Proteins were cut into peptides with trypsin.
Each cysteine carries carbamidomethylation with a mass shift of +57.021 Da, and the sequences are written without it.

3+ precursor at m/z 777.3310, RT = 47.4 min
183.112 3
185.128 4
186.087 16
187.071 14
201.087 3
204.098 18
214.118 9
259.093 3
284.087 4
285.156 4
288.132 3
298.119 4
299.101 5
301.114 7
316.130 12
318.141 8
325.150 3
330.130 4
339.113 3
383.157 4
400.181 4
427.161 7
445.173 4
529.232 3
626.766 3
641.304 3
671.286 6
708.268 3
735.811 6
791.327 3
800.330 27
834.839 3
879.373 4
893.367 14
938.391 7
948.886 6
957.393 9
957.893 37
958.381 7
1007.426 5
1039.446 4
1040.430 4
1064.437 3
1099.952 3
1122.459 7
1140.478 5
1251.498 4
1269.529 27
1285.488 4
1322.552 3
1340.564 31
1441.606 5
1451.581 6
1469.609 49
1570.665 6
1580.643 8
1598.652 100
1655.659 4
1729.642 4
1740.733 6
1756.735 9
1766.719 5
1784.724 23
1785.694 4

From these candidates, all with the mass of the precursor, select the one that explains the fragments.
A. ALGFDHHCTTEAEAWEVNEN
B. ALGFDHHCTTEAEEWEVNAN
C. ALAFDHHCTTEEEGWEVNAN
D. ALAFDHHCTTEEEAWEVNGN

Best fit: B
Matching the b and y ions to the spectrum gives 8 for A, 13 for B, 6 for C and 1 for D.

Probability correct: 99%
Annotation: y2 204.098 | y3 318.141 | b2 185.128 | b6 641.304 | b8 938.391 | b9 1039.446 | b10 1140.478 | b11 1269.529 | b12 1340.564 | b13 1469.609 | b14 1598.652 | b15 1784.724 | b16++ 957.393 | y2-H2O 186.087 | y2-NH3 187.071 | y3-NH3 301.114 | y4-NH3 400.181 | b12-H2O 1322.552 | b14-H2O 1580.643 | b15-H2O 1766.719 | a13 1441.606 | a14 1570.665 | a15 1756.735 | EA internal 201.087 | VN internal 214.118 | EE internal 259.093 | VNA internal 285.156 | EW-CO internal 288.132 | EW-H2O internal 298.119 | EW internal 316.130 | EAE internal 330.130 | EEW-H2O internal 427.161 | EEW internal 445.173